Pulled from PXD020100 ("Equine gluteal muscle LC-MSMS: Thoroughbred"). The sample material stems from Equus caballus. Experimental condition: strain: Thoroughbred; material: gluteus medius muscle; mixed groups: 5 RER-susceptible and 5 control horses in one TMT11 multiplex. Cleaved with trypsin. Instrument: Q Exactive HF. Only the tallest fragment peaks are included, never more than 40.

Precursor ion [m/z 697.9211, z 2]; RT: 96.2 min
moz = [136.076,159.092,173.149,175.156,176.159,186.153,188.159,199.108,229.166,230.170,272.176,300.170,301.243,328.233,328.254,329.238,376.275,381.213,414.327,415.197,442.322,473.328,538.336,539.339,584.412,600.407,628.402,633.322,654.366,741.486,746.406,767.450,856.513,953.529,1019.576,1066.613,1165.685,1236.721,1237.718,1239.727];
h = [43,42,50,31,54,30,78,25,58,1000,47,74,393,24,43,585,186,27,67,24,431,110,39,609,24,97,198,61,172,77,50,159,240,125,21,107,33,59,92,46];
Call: [TMT6plex]-VLWLDYK[TMT6plex] - 99%
Theoretical neutral mass: 1393.8375 Da; Precursor mass error: -7.1 ppm; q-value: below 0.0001; Order not shown by the fragments: none
Peak assignments: y1 = 376.275 | y2 = 539.339 | y3 = 654.366 | y4 = 767.450 | y5 = 953.529 | y6 = 1066.613 | b1 = 329.238 | b2 = 442.322 | b3 = 628.402 | b4 = 741.486 | b5 = 856.513 | b6 = 1019.576 | a1 = 301.243 | a2 = 414.327 | a3 = 600.407 | internal-LW-CO = 272.176 | internal-LW = 300.170 | internal-WLD = 415.197 | Imm-Y = 136.076 | Imm-W = 159.092 | whole tag = 230.170